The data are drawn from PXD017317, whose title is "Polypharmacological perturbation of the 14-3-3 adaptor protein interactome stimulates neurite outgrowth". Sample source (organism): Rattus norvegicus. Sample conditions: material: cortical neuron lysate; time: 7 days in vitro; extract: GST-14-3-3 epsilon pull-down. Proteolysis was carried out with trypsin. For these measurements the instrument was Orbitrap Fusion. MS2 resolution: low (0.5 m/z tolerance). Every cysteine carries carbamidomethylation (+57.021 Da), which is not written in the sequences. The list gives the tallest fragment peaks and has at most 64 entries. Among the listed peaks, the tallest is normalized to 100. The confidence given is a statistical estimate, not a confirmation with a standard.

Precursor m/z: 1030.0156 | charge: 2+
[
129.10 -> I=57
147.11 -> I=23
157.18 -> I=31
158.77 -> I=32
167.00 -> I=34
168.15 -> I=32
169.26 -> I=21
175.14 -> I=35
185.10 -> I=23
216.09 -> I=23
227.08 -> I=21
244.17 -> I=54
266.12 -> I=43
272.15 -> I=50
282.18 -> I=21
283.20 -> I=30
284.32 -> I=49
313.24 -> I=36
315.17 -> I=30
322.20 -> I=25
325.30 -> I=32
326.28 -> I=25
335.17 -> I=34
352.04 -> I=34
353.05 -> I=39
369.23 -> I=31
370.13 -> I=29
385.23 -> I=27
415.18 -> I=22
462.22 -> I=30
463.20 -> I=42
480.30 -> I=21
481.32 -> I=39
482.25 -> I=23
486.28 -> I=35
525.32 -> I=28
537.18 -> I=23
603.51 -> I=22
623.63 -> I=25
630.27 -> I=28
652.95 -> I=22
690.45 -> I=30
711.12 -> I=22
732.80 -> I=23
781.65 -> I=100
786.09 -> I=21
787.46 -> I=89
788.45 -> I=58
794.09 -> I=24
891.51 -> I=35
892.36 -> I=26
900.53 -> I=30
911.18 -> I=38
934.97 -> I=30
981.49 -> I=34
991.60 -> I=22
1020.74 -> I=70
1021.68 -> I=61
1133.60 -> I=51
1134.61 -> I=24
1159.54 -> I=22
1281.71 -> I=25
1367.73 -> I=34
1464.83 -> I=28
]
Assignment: QGPSQPPSFLENYQTLPR
Posterior probability: 99%
Chemical formula: C92H139N25O29
Monoisotopic mass: 2058.0171 Da
Error: -0.2 ppm
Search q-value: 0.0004
Source protein: Pleckstrin homology domain containing A7 (Plekha7, A0A8I6A1V7)
Taxon: Rattus norvegicus
Neutral mass: 2058.017 Da
Residues the ladder does not order: Q1-P3, S4-Q5, S8-F9, L10-E11, N12-Q14
Peaks accounted for:
y1-H2O 157.18
y1 175.14
b3-NH3 266.12
y2 272.15
b3 283.20
y3 385.23
b5-H2O 480.30
b5-NH3 481.32
y4 486.28
y12^2 732.80
y13^2 781.65
y7 891.51
y9 1133.60
y9 iso1 1134.61
y11 1367.73
y12 1464.83